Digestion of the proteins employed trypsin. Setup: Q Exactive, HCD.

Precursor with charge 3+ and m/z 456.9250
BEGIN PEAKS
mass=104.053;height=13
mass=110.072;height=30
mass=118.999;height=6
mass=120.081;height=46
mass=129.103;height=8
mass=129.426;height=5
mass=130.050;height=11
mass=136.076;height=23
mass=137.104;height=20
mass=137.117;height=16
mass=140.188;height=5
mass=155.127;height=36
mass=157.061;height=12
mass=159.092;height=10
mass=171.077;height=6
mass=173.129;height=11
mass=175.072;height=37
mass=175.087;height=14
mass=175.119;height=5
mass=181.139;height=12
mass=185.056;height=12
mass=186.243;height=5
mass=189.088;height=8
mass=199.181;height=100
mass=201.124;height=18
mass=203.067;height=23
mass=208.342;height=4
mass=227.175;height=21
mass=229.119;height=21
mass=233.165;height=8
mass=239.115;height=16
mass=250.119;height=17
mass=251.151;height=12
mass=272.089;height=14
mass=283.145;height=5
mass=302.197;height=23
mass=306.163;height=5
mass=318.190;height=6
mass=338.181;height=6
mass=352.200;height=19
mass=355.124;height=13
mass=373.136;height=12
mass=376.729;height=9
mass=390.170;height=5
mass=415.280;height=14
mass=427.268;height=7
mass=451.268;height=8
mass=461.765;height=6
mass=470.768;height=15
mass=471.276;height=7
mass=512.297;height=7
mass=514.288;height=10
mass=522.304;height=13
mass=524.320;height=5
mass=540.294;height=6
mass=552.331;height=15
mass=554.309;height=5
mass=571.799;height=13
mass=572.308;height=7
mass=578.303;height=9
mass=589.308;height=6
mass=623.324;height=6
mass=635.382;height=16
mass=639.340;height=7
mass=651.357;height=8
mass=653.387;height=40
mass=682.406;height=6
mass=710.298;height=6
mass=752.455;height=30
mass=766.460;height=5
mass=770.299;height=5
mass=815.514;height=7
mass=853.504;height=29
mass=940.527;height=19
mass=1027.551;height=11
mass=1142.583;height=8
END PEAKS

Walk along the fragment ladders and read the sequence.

Precursor at m/z 456.9250 and 3+, hence neutral mass 1367.753 Da.

y series, C-terminal end first, starting from the mass of water plus a proton (19.018):
y1 155.127: +136.109 = K(+8.01)
y2 302.197: +147.070 = F
y3 415.280: +113.083 = L/I
y4 552.331: +137.051 = H
y5 653.387: +101.056 = T
y6 752.455: +99.068 = V
y7 853.504: +101.049 = T
y8 940.527: +87.023 = S
y9 1027.551: +87.024 = S
y10 1142.583: +115.032 = D
Remainder from the last y ion to MH+: 226.18 = a mass that would fit L/I + L/I

That gives {226.18}DSSTVTHLFK[Label:13C(6)15N(2)]; these steps do not settle the rest. I and L are not distinguished.

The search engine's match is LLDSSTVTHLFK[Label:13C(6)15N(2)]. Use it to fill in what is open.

LL weighs 226.168, for the gap of 226.18.
Peptide mass: 1367.754 Da (calculated).

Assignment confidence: 0.99
Marked peaks: 110.072 -> H immonium | 120.081 -> F immonium | 137.117 -> y(1)-H2O | 155.127 -> y(1) | 157.061 -> int(SS-H2O) | 171.077 -> int(ST-H2O) | 173.129 -> int(TV-CO) | 175.072 -> int(SS) | 185.056 -> int(DS-H2O) | 189.088 -> int(ST) | 199.181 -> a(2) | 201.124 -> int(TV) | 203.067 -> int(DS) | 227.175 -> b(2) | 229.119 -> int(LD) | 239.115 -> int(TH) | 251.151 -> int(HL) | 302.197 -> y(2) | 318.190 -> y(5)-H2O^2 | 338.181 -> int(VTH) | 352.200 -> int(THL) | 376.729 -> y(6)^2 | 415.280 -> y(3) | 451.268 -> int(VTHL) | 461.765 -> y(8)-H2O^2 | 470.768 -> y(8)^2 | 514.288 -> y(9)^2 | 552.331 -> y(4) | 571.799 -> y(10)^2 | 635.382 -> y(5)-H2O | 653.387 -> y(5) | 752.455 -> y(6) | 853.504 -> y(7) | 940.527 -> y(8) | 1027.551 -> y(9) | 1142.583 -> y(10)